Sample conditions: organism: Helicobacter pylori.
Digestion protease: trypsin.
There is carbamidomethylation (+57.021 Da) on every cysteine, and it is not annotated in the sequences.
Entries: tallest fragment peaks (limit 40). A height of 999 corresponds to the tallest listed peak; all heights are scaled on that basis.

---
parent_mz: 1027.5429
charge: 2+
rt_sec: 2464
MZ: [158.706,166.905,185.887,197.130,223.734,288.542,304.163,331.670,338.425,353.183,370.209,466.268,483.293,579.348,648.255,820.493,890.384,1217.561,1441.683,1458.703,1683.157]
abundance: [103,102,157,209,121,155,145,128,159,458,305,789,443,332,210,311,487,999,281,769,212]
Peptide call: QLQLIQLVEVLEDNDER (confidence 0.90)
Modifications: none
Formula: C88H148N24O32
Calculated monoisotopic mass: 2053.0691 Da
Bonds covered: 7 of 16
Source protein: Transcription termination/antitermination protein NusA (nusA, A0ABD7CDZ3)
Residues: 52-68
Ion assignments: 304.163: y2, 353.183: b3-NH3, 370.209: b3, 466.268: b4-NH3, 483.293: b4, 579.348: b5-NH3, 648.255: y5, 820.493: b7-NH3, 890.384: y7, 1217.561: y10, 1441.683: y12-NH3, 1458.703: y12